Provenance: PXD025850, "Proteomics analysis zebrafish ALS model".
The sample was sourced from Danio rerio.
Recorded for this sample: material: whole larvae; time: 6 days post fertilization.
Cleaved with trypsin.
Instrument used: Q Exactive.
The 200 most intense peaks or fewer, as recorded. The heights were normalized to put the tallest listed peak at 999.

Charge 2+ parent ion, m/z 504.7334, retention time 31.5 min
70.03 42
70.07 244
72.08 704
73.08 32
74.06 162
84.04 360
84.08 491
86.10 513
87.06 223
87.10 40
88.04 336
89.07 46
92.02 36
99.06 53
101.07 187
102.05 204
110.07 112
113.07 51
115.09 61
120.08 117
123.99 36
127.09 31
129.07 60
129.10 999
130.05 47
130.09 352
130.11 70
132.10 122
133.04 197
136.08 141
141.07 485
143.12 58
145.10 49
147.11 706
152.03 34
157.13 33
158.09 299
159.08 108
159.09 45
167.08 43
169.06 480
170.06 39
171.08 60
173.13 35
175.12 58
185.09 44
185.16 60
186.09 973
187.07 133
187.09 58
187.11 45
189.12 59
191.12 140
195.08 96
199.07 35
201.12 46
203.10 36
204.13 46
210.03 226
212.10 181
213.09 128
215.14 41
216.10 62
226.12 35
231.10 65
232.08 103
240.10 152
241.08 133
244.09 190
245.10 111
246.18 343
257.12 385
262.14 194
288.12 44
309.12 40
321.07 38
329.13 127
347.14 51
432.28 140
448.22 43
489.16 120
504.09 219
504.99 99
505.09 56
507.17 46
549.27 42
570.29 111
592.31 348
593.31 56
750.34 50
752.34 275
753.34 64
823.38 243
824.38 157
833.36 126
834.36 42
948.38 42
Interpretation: ANAC(+57.02)C(+57.02)SVVK
Conf.: firm, 99%
Not ruled out: n/a
Molecular formula: C39H69N13O14S2
Monoisotopic mass: 1007.4528 Da
Error: -0.6 ppm
Bonds covered: 6 of 8
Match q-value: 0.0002
Protein: Calcium-transporting ATPase (atp2a1l, A0A2R8RK22)
Residues: 468-476
Organism: Danio rerio
Order not shown by the fragments: A1-N2, S6-V7
Peak assignments:
147.11 y1
246.18 y2
432.28 y4
592.31 y5
752.34 y6
823.38 y7
186.09 b2
257.12 b3
129.10 y1-18
130.09 y1-17
169.06 b2-17
240.10 b3-17
158.09 a2
329.13 internal C(+57.02)SV-18
347.14 internal C(+57.02)SV
507.17 internal C(+57.02)C(+57.02)SV
72.08 imm(V)
84.08 imm(K-17)
87.06 imm(N)
133.04 imm(C(cam))
73.08 imm(V) isotope
130.11 y1-18 isotope
170.06 b2-17 isotope
187.09 b2 isotope
593.31 y5 isotope
753.34 y6 isotope
824.38 y7 isotope